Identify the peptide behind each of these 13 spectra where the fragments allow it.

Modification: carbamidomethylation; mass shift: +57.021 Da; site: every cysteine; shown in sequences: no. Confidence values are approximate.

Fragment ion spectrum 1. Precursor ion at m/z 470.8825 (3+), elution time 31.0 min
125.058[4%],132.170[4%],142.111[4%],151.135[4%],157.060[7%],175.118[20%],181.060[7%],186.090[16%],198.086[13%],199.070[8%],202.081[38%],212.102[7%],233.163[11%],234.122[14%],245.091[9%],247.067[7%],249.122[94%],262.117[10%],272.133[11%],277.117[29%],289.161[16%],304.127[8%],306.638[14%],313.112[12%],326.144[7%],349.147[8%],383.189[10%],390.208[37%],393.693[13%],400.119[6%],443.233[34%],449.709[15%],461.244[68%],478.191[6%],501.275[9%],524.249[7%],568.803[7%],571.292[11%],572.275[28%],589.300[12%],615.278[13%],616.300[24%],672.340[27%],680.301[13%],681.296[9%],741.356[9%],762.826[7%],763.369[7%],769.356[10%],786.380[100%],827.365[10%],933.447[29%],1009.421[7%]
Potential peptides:
* FESNFNT[Dehydrated]QATNR: fairly confident
PTMs: dehydration on T7
Precursor mass error: -4.8 ppm
Intensity explained: 71%
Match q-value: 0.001
Annotation:
786.380,y7
249.122,a2
461.244,y4
202.081,int(SN)
390.208,y3
443.233,y4-H2O
277.117,b2
933.447,y8
572.275,y5-NH3
672.340,y6
175.118,y1
289.161,y2
234.122,int(NF-CO)
393.693,y7++
198.086,int(NT[Dehydrated])
589.300,y5
571.292,y5-H2O
272.133,y2-NH3
769.356,y7-NH3
262.117,int(NF)
349.147,int(SNF)
326.144,int(NT[Dehydrated]Q)
212.102,int(T[Dehydrated]Q)
524.249,y9++
478.191,b4

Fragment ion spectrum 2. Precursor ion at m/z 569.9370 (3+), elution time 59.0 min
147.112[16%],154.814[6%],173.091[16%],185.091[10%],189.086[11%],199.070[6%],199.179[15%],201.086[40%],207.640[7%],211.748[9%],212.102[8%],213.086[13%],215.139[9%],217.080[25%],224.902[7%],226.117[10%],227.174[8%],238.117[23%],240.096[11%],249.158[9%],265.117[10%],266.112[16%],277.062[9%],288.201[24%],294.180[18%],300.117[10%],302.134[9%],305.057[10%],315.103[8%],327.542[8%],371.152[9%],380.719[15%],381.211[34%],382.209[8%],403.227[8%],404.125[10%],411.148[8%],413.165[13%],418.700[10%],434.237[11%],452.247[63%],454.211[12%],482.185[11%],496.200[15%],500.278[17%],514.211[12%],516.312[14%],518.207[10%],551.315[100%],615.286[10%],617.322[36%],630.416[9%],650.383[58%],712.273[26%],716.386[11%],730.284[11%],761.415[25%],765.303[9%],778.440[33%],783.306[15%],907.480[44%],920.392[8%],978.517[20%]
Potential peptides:
* [Glu->pyro-Glu]-ETAETDTAEQVVASFK: leaning
Annotation:
551.315,y5
452.247,y4
650.383,y6
907.480,y8
201.086,int(AE)
381.211,y3
778.440,y7
712.273,b7-H2O
217.080,int(TD)
761.415,y7-NH3
978.517,y9
294.180,y2
173.091,int(TA)
266.112,b3-H2O
147.112,y1
783.306,b8-H2O
496.200,b5-H2O
380.719,y7-H2O++
213.086,b2
413.165,b4
514.211,b5
434.237,y4-H2O
730.284,b7
189.086,int(TD-CO)
185.091,a2
302.134,int(TAE)
199.070,int(TD-H2O)

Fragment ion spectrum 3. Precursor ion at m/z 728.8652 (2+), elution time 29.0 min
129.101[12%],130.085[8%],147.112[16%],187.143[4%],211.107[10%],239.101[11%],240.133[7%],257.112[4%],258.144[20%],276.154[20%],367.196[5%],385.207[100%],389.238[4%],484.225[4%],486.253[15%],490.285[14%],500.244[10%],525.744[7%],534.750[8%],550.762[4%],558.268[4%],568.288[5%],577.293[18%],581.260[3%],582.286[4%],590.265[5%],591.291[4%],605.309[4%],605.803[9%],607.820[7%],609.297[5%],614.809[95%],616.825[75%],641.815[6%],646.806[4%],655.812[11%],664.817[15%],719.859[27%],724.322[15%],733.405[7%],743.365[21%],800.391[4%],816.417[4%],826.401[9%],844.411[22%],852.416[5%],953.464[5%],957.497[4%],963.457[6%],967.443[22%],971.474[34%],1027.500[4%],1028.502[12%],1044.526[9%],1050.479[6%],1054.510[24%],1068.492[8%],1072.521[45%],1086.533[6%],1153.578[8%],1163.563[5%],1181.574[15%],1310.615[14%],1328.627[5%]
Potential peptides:
* KEVQQETQE[Dehydrated]VEK: leaning
* KEVQQET[Dehydrated]QEVEK: doubtful
The peaks do not settle the modification site.
Annotation for the first candidate:
971.474,b8
719.859,p-H2O++
258.144,b2
276.154,y2
147.112,y1
486.253,y4
664.817,y11++
1181.574,b10
1310.615,b11
129.101,y1-H2O
655.812,b11++
1153.578,a10
130.085,y1-NH3
240.133,b2-H2O
1163.563,b10-H2O
1328.627,y11
953.464,b8-H2O
646.806,b11-H2O++
582.286,b10-H2O++
550.762,y9++
591.291,b10++

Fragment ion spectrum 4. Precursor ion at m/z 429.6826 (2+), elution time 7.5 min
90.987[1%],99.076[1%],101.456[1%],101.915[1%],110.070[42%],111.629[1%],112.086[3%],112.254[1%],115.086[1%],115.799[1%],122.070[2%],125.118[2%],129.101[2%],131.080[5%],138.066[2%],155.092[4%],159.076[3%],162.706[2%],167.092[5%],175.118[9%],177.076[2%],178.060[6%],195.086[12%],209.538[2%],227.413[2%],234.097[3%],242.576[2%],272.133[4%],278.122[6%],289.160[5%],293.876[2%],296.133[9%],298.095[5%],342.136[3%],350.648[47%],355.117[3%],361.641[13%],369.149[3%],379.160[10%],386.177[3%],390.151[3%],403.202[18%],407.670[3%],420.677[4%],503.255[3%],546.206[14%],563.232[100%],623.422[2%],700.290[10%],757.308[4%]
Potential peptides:
* TGHCNNR: confident
PTMs: only the fixed ones
Precursor mass error: -6.5 ppm
Intensity explained: 82%
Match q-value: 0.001
Annotation:
563.232,y4
350.648,y5++
110.070,immonium H
403.202,y3
546.206,y4-NH3
195.086,int(GH)
379.160,y6++
700.290,y5
296.133,b3
175.118,y1
278.122,b3-H2O
298.095,int(HC)
289.160,y2
131.080,a2
167.092,int(GH-CO)
272.133,y2-NH3
757.308,y6
420.677,p-H2O++
112.086,immonium R-NH3
386.177,y3-NH3
355.117,int(GHC)
159.076,b2
342.136,y5-NH3++

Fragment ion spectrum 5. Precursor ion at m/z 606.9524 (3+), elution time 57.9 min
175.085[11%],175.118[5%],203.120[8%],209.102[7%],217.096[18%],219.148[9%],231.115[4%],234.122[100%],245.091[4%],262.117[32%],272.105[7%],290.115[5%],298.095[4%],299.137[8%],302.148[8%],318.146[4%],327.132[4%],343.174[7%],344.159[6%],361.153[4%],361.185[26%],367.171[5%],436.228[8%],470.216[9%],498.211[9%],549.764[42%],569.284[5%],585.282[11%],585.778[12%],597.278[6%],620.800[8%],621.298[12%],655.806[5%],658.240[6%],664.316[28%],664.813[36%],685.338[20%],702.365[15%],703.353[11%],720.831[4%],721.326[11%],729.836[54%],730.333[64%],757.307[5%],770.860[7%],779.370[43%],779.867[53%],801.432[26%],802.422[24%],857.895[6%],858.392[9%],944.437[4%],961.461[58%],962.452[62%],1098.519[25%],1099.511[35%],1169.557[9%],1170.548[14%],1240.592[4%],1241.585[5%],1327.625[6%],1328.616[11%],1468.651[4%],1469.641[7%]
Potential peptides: unknown

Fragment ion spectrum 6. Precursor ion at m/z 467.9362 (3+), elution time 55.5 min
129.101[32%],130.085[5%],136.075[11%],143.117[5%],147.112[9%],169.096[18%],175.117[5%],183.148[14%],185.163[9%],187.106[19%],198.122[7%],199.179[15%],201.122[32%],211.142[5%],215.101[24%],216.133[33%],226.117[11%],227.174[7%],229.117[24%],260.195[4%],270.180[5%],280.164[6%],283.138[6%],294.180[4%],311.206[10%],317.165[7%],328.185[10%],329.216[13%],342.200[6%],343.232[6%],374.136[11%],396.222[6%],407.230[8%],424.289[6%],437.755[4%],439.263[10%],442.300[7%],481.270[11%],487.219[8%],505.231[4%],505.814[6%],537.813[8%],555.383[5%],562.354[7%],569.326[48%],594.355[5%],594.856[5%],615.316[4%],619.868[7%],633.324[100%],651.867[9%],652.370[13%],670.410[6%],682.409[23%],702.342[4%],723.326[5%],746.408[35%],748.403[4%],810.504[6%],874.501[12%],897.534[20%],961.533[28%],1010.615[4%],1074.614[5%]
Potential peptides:
* VDLLSKLPEM[Oxidation]LK: leaning
Annotation:
633.324,y5
569.326,y5-CH4SO
746.408,y6
129.101,y1-H2O
961.533,y8
215.101,b2
682.409,y6-CH4SO
897.534,y8-CH4SO
187.106,a2
329.216,int(LSK)
652.370,y11++ iso1
874.501,y7
374.136,int(PEM[Oxidation])
481.270,y8++
328.185,b3
311.206,int(LSK-H2O)
651.867,y11++
147.112,y1
487.219,int(LPEM[Oxidation])
537.813,y9++
407.230,y3
442.300,int(LLSK)
317.165,y5++
619.868,y11-CH4SO++
562.354,y10-CH4SO++
343.232,y3-CH4SO
810.504,y7-CH4SO
505.814,y9-CH4SO++
342.200,int(DLL)
130.085,y1-NH3
594.856,y10++ iso1
594.355,y10++
1074.614,y9
615.316,y5-H2O
260.195,y2
437.755,y7++
1010.615,y9-CH4SO

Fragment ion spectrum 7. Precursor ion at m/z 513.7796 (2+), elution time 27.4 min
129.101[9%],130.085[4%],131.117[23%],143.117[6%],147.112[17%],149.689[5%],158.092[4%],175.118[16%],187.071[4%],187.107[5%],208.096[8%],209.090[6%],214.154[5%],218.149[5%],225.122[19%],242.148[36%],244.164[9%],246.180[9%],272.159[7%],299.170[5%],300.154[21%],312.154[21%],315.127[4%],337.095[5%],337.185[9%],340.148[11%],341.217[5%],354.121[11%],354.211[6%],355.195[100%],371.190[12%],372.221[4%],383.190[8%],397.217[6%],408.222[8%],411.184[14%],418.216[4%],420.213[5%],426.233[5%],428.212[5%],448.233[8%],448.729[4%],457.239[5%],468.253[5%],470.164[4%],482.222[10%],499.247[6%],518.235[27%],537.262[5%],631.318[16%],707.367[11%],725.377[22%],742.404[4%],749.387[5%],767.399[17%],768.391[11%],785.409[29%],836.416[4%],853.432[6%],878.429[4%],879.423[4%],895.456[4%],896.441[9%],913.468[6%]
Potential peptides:
* LQGEISH[Oxidation]VK: leaning
Annotation:
242.148,b2
785.409,y7
300.154,int(GEI)
225.122,b2-NH3
767.399,y7-H2O
147.112,y1
411.184,b4-NH3
768.391,y7-NH3
896.441,y8-NH3
246.180,y2
129.101,y1-H2O
448.233,y8-H2O++
913.468,y8
457.239,y8++
214.154,a2
428.212,b4
299.170,b3
468.253,y4-H2O
448.729,y8-NH3++
130.085,y1-NH3
895.456,y8-H2O
315.127,int(QGE)

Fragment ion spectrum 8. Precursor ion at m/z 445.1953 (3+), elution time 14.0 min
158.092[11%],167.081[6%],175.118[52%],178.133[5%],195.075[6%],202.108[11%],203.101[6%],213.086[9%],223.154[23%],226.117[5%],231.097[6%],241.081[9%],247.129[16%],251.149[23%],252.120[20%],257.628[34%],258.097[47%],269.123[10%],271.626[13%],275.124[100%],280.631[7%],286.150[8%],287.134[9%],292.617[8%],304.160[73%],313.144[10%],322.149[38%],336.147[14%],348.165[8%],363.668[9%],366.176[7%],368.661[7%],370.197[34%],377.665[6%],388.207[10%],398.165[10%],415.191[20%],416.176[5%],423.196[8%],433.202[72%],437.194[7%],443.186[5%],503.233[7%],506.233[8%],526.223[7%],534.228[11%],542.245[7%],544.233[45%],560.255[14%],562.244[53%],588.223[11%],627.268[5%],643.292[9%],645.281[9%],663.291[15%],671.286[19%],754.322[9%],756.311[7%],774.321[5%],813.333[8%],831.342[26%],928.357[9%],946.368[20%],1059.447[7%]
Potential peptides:
* HHLDGE[Dehydrated]TEEER: fairly confident
PTMs: dehydration on E6
Precursor mass error: -4.0 ppm
Intensity explained: 75%
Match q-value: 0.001
Annotation:
275.124,b2
304.160,y2
433.202,y3
562.244,y4
175.118,y1
544.233,y4-H2O
370.197,b3-H2O
831.342,y7
223.154,int(HL-CO)
251.149,int(HL)
252.120,b4++
946.368,y8
415.191,y3-H2O
671.286,b6
247.129,a2
663.291,y5
336.147,b6++
560.255,b5
271.626,b5-H2O++
158.092,y1-NH3
388.207,b3
643.292,a6
287.134,y2-NH3
928.357,y8-H2O
645.281,y5-H2O
754.322,b7-H2O
213.086,int(E[Dehydrated]T)
423.196,int(HLDG)
813.333,y7-H2O
286.150,y2-H2O
503.233,b4
1059.447,y9
366.176,int(HLD)
756.311,y6-H2O
280.631,b5++
542.245,b5-H2O
377.665,b7-H2O++
231.097,int(TE)
203.101,int(TE-CO)
195.075,int(E[Dehydrated]T-H2O)
774.321,y6
416.176,y7++

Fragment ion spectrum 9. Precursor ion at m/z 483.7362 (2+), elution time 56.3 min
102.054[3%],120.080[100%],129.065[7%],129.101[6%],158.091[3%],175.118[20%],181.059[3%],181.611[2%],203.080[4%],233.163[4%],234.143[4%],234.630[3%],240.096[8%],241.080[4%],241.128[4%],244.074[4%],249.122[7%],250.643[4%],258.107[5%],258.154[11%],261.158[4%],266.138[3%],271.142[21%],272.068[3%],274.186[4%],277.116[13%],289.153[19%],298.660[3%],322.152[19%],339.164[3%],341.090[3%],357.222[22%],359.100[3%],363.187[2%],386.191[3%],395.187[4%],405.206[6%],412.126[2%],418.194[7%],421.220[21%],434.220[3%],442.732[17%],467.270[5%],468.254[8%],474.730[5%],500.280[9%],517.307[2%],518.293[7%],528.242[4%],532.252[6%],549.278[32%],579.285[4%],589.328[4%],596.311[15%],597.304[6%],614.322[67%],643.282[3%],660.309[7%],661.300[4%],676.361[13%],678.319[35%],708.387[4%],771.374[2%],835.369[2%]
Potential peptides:
* [Formyl]-LFEQVM[Oxidation]R: leaning
Annotation:
120.080,immonium F
614.322,y5-CH4SO
678.319,y5
549.278,y4
357.222,y3-CH4SO
271.142,b2-H2O
421.220,y3
175.118,y1
289.153,b2
322.152,y2
277.116,int(FE)
258.154,y2-CH4SO
240.096,int(EQ-H2O)
249.122,int(FE-CO)
660.309,y5-H2O
418.194,b3
532.252,y4-NH3
258.107,int(EQ)
474.730,p-H2O++
261.158,a2
528.242,b4-H2O
158.091,y1-NH3
102.054,immonium E

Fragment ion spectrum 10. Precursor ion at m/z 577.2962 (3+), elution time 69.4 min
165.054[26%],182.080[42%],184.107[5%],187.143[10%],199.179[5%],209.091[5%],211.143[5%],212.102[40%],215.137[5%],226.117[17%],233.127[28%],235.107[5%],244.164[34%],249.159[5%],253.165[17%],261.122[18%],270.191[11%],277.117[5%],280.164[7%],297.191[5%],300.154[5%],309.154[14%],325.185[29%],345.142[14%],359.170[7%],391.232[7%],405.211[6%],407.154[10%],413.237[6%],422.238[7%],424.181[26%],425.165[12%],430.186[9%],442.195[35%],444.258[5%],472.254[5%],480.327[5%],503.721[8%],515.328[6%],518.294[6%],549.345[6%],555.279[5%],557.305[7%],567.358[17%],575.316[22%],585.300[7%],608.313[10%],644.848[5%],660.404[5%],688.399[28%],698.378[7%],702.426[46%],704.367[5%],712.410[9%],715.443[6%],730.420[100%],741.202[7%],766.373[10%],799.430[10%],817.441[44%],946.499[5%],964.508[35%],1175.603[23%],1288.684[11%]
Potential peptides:
* KFELGLEFPNLPYY: confident
PTMs: none
Precursor mass error: -5.5 ppm
Intensity explained: 40%
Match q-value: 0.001
Annotation:
817.441,b7
182.080,y1
442.195,y3
964.508,b8
325.185,int(PNL)
688.399,b6
1175.603,b10
575.316,b5
345.142,y2
1288.684,b11
799.430,b7-H2O
766.373,y6
585.300,int(PNLPY)
422.238,int(PNLP)
359.170,int(FPN)
557.305,b5-H2O
405.211,b3
413.237,int(ELGL)
518.294,b4
555.279,y4
644.848,b11++
472.254,int(FPNL)
660.404,a6
300.154,int(ELG)
946.499,b8-H2O

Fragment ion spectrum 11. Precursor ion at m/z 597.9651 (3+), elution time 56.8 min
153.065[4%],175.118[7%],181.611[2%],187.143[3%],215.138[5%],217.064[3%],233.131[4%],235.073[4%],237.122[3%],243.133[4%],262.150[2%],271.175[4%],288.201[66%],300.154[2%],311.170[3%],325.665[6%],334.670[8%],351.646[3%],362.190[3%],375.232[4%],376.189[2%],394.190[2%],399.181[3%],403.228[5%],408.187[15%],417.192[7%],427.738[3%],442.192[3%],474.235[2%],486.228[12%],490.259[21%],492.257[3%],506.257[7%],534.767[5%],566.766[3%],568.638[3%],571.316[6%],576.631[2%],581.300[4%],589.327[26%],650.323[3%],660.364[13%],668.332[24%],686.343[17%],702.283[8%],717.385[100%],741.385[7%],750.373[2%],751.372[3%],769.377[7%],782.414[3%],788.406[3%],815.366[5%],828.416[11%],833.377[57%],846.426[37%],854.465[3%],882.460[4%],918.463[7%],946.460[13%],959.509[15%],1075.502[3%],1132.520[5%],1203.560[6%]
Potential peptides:
* ERAEISM[Oxidation]LEGAVSDIR: leaning
Annotation:
717.385,y7
288.201,y2
833.377,b7
846.426,y8
589.327,y5
668.332,b6-H2O
490.259,y4
686.343,b6
408.187,b7-H2O++
959.509,y9
946.460,b8
660.364,y6
486.228,b4
828.416,y8-H2O
334.670,b6-H2O++
175.118,y1
918.463,a8
417.192,b7++
769.377,b7-CH4SO
571.316,y5-H2O
1203.560,b11
403.228,y3
215.138,int(EI-CO)
815.366,b7-H2O
1132.520,b10
243.133,int(EI)
235.073,int(SM[Oxidation])
581.300,b5-H2O
882.460,b8-CH4SO
271.175,y2-NH3
237.122,y4-NH3++
566.766,b10++
217.064,int(SM[Oxidation]-H2O)
1075.502,b9
300.154,int(LEG)
576.631,p-CH4SO+++

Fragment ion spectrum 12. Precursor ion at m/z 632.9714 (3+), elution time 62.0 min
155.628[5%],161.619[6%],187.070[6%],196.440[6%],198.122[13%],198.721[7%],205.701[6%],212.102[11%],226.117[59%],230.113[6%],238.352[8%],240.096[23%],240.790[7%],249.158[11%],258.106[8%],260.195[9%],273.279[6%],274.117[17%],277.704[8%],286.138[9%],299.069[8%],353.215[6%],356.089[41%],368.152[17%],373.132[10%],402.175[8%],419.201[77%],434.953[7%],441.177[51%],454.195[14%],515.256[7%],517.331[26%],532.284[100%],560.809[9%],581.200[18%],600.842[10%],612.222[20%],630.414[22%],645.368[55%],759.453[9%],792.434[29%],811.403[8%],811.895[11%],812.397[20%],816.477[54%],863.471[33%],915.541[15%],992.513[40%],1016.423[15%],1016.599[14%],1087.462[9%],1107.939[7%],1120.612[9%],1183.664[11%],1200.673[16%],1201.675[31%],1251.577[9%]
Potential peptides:
* EQQEDFKEAFLLFD[Dehydrated]R: fairly confident
PTMs: dehydration on D14
Precursor mass error: -6.8 ppm
Intensity explained: 48%
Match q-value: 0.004
Annotation:
532.284,y4
419.201,y3
645.368,y5
992.513,y8
863.471,y7
792.434,y6
240.096,b2-H2O
812.397,y13-NH3++ iso1
612.222,b5-H2O
368.152,b3-H2O
1016.423,b8-H2O
811.895,y13-NH3++
373.132,int(QED)
1087.462,b9-H2O
1120.612,y9
560.809,y9++
811.403,y13-H2O++
402.175,y3-NH3
258.106,b2
515.256,y4-NH3
230.113,a2

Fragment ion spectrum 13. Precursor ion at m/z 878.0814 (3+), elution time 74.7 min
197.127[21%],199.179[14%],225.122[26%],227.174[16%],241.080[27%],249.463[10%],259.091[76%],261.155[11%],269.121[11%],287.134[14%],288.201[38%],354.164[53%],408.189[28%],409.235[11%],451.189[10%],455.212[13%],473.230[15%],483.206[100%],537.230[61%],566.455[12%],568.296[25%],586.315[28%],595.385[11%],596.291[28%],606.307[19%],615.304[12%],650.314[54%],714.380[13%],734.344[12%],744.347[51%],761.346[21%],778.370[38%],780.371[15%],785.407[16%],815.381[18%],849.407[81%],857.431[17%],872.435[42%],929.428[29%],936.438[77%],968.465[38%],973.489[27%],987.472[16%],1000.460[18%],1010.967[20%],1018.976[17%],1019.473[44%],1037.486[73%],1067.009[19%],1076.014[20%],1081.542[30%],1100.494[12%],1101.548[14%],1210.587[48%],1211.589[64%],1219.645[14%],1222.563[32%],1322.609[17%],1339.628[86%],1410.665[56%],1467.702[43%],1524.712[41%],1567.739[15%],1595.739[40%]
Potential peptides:
* [Glu->pyro-Glu]-ELEEISERLEEAGGATSAQIEM[Oxidation]NK: leaning
Annotation:
483.206,b4
1339.628,b11
849.407,y7
936.438,y8
259.091,int(EE)
1037.486,y9
1211.589,b10 iso1
537.230,y4
1410.665,b12
650.314,y5
354.164,b3
1210.587,b10
1019.473,y9-H2O
1524.712,b14
1595.739,b15
968.465,b8
778.370,y6
1222.563,y12
1081.542,b9
596.291,b5
408.189,y3
586.315,y5-CH4SO
241.080,int(EE-H2O)
973.489,y9-CH4SO
225.122,b2
568.296,a5
761.346,y6-NH3
197.127,a2
1067.009,y20-NH3++
1018.976,y19++
1322.609,b11-NH3
785.407,y7-CH4SO
473.230,y4-CH4SO
287.134,int(SAQ)
1101.548,y11-CH4SO
455.212,a4
734.344,b13++
261.155,y2
269.121,y4++

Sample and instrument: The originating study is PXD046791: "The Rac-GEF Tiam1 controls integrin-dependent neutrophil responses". Organism of origin: Mus musculus. Sample details: material: neutrophils; treatment: fMLP; bait GST-Rac1-G15A; extract: GST-Rac1-G15A pull-down, high-pH reversed-phase fractions. Digestion of the proteins employed trypsin. Acquisition details: instrument Orbitrap Fusion Lumos, fragmentation HCD.